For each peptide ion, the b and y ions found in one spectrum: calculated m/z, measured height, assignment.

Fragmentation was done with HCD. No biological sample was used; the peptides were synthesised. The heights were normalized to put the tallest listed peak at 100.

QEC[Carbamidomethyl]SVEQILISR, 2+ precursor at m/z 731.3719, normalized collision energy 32
175.1190 11 y1
258.1085 21 b2
262.1510 39 y2
375.2350 28 y3
418.1391 9 b3
488.3191 41 y4
505.1711 1 b4
601.4032 22 y5
602.8214 1 y10++
604.2396 2 b5
729.4617 41 y6
733.2821 1 b6
858.5043 100 y7
861.3407 1 b7
957.5728 31 y8
974.4247 1 b8
1044.6047 51 y9
1204.6354 67 y10
1333.6780 6 y11

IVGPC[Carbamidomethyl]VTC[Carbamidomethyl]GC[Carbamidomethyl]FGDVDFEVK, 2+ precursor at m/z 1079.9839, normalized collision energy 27
147.1128 6 y1
246.1812 14 y2
375.2238 11 y3
522.2922 22 y4
527.2646 4 b5
626.3331 6 b6
637.3192 17 y5
736.3876 13 y6
851.4146 4 y7
887.4114 6 b8
908.4360 19 y8
945.3970 46 y16++
973.9077 100 y17++
1023.4419 18 y18++
1055.5044 14 y9
1215.5350 6 y10
1272.5565 28 y11
1432.5872 26 y12
1533.6349 62 y13
1632.7032 14 y14

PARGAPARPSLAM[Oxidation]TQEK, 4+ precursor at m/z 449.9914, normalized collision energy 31
147.1128 43 y1
169.0972 45 b2
227.1321 9 b5++
253.1345 3 y4++
276.1554 13 y2
311.1770 3 b7++
321.1824 8 b10+++
325.1983 3 b3
358.8771 7 b11+++
382.5561 5 b12+++
389.2275 5 b8++
404.2140 13 y3
431.5679 4 b13+++
448.9029 6 y12+++
453.2568 9 b5
462.2288 5 y8++
481.2700 61 b10++
505.2617 36 y4
537.8120 86 b11++
567.3018 43 y16+++
573.3306 100 b12++
646.8483 15 b13++
652.2971 23 y5
672.8506 16 y12++
723.3342 8 y6

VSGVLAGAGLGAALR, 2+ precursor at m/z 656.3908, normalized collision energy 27
175.1190 6 y1
187.1077 9 b2
244.1292 37 b3
288.2030 4 y2
343.1976 41 b4
359.2401 6 y3
393.2350 1 y9++
428.7536 2 y10++
430.2773 6 y4
456.2816 22 b5
485.2956 11 y11++
487.2987 28 y5
527.3188 19 b6
534.8298 2 y12++
563.3406 2 y13++
584.3402 5 b7
600.3828 8 y6
606.8566 2 y14++
655.3774 7 b8
657.4042 45 y7
712.3988 3 b9
728.4413 18 y8
785.4628 100 y9
825.4828 3 b10
856.4999 78 y10
882.5043 1 b11
953.5414 1 b12
969.5840 59 y11
1024.5786 1 b13
1068.6523 1 y12
1125.6738 5 y13
1137.6626 1 b14
1212.7059 1 y14

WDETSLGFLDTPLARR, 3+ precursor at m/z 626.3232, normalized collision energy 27
175.1190 3 y1
302.1135 21 b2
306.7007 2 y5++
357.2245 30 y6++
414.7379 2 y7++
431.1561 8 b3
471.2800 6 y8++
532.2038 2 b4
544.8142 10 y9++
573.3250 81 y10++
612.3940 1 y5
629.8669 39 y11++
673.3830 63 y12++
713.4417 12 y6
723.9068 73 y13++
788.4281 100 y14++
845.9416 95 y15++
851.9254 1 b15++

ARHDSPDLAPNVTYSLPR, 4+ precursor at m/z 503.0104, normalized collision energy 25
136.5895 1 y2++
175.1190 2 y1
193.1315 1 y3++
228.1455 1 b2
236.6475 1 y4++
240.6193 3 b4++
272.1717 11 y2
284.1353 6 b5++
318.1792 13 y5++
321.8263 1 b9+++
332.6617 1 b6++
354.1772 1 b10+++
365.2044 1 b3
368.7030 7 y6++
385.2558 12 y3
390.1752 10 b7++
392.1915 3 b11+++
418.2372 1 y7++
425.2143 3 b12+++
446.7172 19 b8++
458.8969 10 b13+++
472.2878 76 y4
480.2314 4 b4
482.2358 60 b9++
523.7851 4 y9++
530.7621 10 b10++
542.2620 1 b15+++
559.3036 1 y10++
567.2634 12 b5
587.7836 100 b11++
635.3511 94 y5
637.3178 39 b12++
687.8417 11 b13++
721.8856 1 y13++
736.3988 43 y6
779.3431 4 b7
812.8893 1 b15++
835.4672 3 y7
892.4272 5 b8
949.5101 1 y8
963.4643 34 b9
1046.5629 1 y9
1174.5599 1 b11

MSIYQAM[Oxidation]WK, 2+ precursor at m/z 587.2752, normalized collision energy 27
147.1128 14 y1
219.0798 32 b2
332.1638 15 b3
333.1921 8 y2
421.6969 11 y6++
478.2390 15 y7++
480.2275 11 y3
551.2646 16 y4
679.3232 42 y5
842.3865 100 y6
955.4706 33 y7
1042.5027 41 y8

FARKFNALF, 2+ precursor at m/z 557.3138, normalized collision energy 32
166.0863 48 y1
219.1128 15 b2
279.1703 31 y2
375.2139 8 b3
382.7137 14 b6++
418.2323 85 b7++
474.7743 100 b8++
483.7796 17 y8++
503.3089 12 b4
650.3773 17 b5
739.4138 3 y6
764.4202 46 b6
835.4573 70 b7
895.5148 4 y7
948.5414 26 b8
966.5519 5 y8